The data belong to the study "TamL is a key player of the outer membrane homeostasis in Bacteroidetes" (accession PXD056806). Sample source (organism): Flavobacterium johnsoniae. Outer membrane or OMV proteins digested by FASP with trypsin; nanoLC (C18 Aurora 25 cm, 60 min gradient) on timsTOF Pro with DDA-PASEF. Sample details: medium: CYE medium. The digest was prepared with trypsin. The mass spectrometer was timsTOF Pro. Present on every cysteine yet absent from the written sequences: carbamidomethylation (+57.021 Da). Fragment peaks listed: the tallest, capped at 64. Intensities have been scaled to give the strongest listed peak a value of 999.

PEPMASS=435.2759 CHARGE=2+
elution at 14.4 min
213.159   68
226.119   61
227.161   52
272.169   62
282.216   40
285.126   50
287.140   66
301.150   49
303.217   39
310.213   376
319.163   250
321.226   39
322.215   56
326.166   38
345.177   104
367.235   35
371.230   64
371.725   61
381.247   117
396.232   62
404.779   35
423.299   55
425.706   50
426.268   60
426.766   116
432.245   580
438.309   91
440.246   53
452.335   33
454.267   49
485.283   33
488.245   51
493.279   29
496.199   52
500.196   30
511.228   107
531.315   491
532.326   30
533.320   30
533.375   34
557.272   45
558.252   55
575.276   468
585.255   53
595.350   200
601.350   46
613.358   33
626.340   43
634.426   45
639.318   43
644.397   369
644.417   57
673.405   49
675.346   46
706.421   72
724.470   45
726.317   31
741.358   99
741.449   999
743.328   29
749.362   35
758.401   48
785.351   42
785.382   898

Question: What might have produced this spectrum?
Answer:
* KPLVIGDK 99%

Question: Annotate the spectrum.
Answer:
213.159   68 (LV internal)
226.119   61 (?)
227.161   52 (?)
272.169   62 (?)
282.216   40 (?)
285.126   50 (?)
287.140   66 (?)
301.150   49 (y3-H2O)
303.217   39 (?)
310.213   376 (PLV internal)
319.163   250 (y3)
321.226   39 (b3-H2O)
322.215   56 (b3-NH3)
326.166   38 (?)
345.177   104 (?)
367.235   35 (?)
371.230   64 (y7^2)
371.725   61 (?)
381.247   117 (?)
396.232   62 (?)
404.779   35 (?)
423.299   55 (PLVI internal)
425.706   50 (?)
426.268   60 (parent-H2O^2)
426.766   116 (parent-NH3^2)
432.245   580 (y4)
438.309   91 (b4)
440.246   53 (?)
452.335   33 (?)
454.267   49 (?)
485.283   33 (?)
488.245   51 (?)
493.279   29 (?)
496.199   52 (?)
500.196   30 (?)
511.228   107 (?)
531.315   491 (y5)
532.326   30 (?)
533.320   30 (?)
533.375   34 (b5-H2O)
557.272   45 (?)
558.252   55 (?)
575.276   468 (?)
585.255   53 (?)
595.350   200 (PLVIGD internal)
601.350   46 (?)
613.358   33 (?)
626.340   43 (?)
634.426   45 (?)
639.318   43 (?)
644.397   369 (y6)
644.417   57 (?)
673.405   49 (?)
675.346   46 (?)
706.421   72 (b7-NH3)
724.470   45 (?)
726.317   31 (?)
741.358   99 (?)
741.449   999 (y7)
743.328   29 (?)
749.362   35 (?)
758.401   48 (?)
785.351   42 (?)
785.382   898 (?)